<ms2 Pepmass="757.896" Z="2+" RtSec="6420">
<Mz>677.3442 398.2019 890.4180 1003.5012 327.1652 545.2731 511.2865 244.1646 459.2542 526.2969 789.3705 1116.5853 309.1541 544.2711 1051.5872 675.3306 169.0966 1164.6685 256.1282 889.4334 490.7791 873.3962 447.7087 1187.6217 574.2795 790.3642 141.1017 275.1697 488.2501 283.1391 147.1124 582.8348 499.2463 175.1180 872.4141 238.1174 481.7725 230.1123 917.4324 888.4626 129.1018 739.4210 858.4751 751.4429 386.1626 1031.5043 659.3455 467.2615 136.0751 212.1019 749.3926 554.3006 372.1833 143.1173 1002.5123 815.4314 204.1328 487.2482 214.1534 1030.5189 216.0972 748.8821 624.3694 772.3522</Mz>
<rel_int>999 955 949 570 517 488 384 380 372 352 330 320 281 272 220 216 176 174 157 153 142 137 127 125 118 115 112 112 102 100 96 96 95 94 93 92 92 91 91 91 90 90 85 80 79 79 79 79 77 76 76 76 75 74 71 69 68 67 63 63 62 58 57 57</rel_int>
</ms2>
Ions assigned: [(147.1124, "y1 +K"), (244.1646, "y2 +P"), (487.2482, "y4 +S[Formyl]Q"), (917.4324, "y8"), (1030.5189, "y9 +I"), (230.1123, "b3 +AAS"), (372.1833, "b5 +AA"), (129.1018, "y1-H2O"), (212.1019, "b3-H2O"), (283.1391, "b4-H2O"), (467.2615, "b6-H2O"), (748.8821, "p-H2O++")]
Possible identities: {"AASAALITNTNS[Formyl]QPK": "outside chance, 10%", "AASAALIT[Formyl]NTNSQPK": "outside chance, 10%", "AASAALITNT[Formyl]NSQPK": "outside chance, 10%"}

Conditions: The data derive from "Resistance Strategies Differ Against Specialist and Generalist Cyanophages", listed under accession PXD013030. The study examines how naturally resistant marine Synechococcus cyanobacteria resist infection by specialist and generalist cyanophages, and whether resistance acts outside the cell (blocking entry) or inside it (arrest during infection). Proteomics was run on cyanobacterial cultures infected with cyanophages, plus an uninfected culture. Recorded for this sample: organism: Synechococcus; treatment: cyanophage infection. enzyme=trypsin. Spectra were recorded on Q Exactive using HCD fragmentation.